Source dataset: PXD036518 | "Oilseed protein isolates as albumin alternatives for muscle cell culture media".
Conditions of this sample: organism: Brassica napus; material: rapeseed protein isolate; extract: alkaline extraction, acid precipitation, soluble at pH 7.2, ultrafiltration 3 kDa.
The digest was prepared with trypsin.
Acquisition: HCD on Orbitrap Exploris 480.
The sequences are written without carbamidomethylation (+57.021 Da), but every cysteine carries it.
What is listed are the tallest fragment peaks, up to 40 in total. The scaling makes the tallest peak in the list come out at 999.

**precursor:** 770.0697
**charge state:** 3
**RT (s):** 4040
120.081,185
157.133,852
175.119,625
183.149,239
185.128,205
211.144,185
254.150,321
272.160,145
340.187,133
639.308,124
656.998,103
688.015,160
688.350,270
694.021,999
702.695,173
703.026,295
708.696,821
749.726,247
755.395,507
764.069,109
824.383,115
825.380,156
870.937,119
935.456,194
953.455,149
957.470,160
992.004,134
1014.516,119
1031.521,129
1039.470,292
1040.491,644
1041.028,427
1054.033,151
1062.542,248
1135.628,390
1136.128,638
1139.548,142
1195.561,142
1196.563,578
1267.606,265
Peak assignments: 175.12 is y1; 1139.55 is y9; 957.47 is y16++; 1062.54 is y18++; 708.70 is y18+++; 185.13 is b2; 1054.03 is y18-NH3++; 157.13 is a2; 764.07 is p-H2O+++; 340.19 is int(PLE); 120.08 is imm. F
Proposed peptides:
1. ALPLEVITNAFQISLEEARR with a calcium ion in place of two protons (+37.947 Da); the site is not settled - very low
2. ALPLEVLTNAFQISLEEARR plus a calcium ion in place of two protons (+37.947 Da), site not determined - very low